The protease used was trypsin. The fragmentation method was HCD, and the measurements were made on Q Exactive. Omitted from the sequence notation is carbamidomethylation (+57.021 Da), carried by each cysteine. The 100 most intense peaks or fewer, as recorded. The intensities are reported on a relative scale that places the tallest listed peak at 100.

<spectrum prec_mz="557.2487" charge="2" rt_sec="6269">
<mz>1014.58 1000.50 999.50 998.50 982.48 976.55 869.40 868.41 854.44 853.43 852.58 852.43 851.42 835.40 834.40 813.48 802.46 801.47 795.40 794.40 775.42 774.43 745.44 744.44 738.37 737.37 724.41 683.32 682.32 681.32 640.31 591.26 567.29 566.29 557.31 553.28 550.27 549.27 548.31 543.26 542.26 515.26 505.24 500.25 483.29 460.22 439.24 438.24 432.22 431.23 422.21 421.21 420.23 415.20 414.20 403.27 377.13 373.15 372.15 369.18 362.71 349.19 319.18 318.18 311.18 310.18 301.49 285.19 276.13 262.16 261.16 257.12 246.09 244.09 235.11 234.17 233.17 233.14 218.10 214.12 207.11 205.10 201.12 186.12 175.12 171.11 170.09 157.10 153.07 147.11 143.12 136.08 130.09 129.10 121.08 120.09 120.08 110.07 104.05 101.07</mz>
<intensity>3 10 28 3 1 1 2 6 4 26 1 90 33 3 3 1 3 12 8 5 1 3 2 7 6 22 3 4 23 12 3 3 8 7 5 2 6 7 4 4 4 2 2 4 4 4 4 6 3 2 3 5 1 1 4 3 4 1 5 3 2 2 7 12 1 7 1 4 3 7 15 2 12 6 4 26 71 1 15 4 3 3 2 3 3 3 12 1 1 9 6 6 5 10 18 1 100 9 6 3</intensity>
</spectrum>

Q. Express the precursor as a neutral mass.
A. 1112.483 Da, calculated as (m/z − 1.00728) × 2.

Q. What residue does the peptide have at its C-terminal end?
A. K, lysine.

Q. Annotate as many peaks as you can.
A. 120.08 immonium F | 737.37 y7 | 121.08 immonium F isotope | 218.10 a2 | 246.09 b2 | 129.10 y1-H2O | 147.11 y1 | 738.37 y7 isotope | 868.41 y8 | 104.05 immonium M | 130.09 y1-NH3 | 460.22 internal-PSGFA | 377.13 b3 | 276.13 internal-GFA | 640.31 y6 | 369.18 y7++ | 591.26 internal-PSGFAM | 553.28 y5 | 349.19 y3 | 373.15 internal-MPSG

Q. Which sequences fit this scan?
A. NMMPSGFAMK - 99%